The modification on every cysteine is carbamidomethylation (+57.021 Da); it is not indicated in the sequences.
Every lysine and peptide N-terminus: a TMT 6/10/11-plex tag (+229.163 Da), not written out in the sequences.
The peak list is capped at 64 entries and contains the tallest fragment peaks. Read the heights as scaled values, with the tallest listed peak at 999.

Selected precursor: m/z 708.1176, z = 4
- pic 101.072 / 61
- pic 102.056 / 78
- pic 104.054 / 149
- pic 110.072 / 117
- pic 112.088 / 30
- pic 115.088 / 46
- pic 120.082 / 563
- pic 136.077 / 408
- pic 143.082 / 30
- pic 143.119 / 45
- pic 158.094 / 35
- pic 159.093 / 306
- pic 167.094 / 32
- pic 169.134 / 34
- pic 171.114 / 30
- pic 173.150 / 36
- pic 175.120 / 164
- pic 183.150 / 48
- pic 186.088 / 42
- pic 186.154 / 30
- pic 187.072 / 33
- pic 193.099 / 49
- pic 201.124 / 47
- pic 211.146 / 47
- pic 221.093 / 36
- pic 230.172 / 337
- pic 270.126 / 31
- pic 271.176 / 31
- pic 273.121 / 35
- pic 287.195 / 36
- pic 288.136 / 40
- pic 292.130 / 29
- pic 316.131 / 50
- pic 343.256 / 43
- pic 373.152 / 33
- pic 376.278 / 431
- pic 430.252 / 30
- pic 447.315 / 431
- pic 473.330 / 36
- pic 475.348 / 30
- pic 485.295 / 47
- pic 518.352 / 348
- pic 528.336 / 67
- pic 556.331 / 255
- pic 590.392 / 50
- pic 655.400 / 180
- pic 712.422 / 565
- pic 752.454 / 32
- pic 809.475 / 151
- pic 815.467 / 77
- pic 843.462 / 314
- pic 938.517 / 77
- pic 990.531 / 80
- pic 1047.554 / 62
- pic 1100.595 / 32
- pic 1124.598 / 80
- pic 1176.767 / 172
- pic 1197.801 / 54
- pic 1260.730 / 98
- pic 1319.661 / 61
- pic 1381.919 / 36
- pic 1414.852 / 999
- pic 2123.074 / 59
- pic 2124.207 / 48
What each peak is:
mz,ion
376.28,y1
447.32,y2
518.35,y3
752.45,y5
809.48,y6
938.52,y7
1124.60,y8
287.20,b1
485.30,b3
556.33,b4
655.40,b5
712.42,b6
843.46,b7
990.53,b8
1047.55,b9
1319.66,b12
528.34,a4
815.47,a7
115.09,internal AA-CO
143.08,internal AA
143.12,internal AV-CO
158.09,internal GQ-CO
171.11,internal AV
186.09,internal GQ
187.07,internal EG
193.10,internal GY-CO
201.12,internal TV
221.09,internal GY
270.13,internal WT-H2O
273.12,internal SGQ
288.14,internal WT
292.13,internal FGS
316.13,internal WE
373.15,internal WEG
101.07,imm. Q
102.06,imm. E
104.05,imm. M
120.08,imm. F
136.08,imm. Y
159.09,imm. W
230.17,intact tag
Best hit: GPTAVGMFGSGQWTVWEGYAAAK
Assignment confidence: 99%
Modified residues: only the fixed ones | Calculated monoisotopic mass: 2828.4362 Da | Mass error: +1.8 ppm | Intensity explained: 72% | Protein: Periplasmic nitrate reductase (napA, P39185) | Observed mass: 2828.441 Da

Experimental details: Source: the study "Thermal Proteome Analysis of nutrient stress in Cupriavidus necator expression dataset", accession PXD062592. Taxonomy: Cupriavidus necator H16. Sample conditions: strain: H16; material: cells. The enzyme used for digestion was trypsin. Analysis was carried out on Q Exactive. These are deconvoluted peaks, so an ion of higher charge, the precursor included, can appear at its 1+ m/z.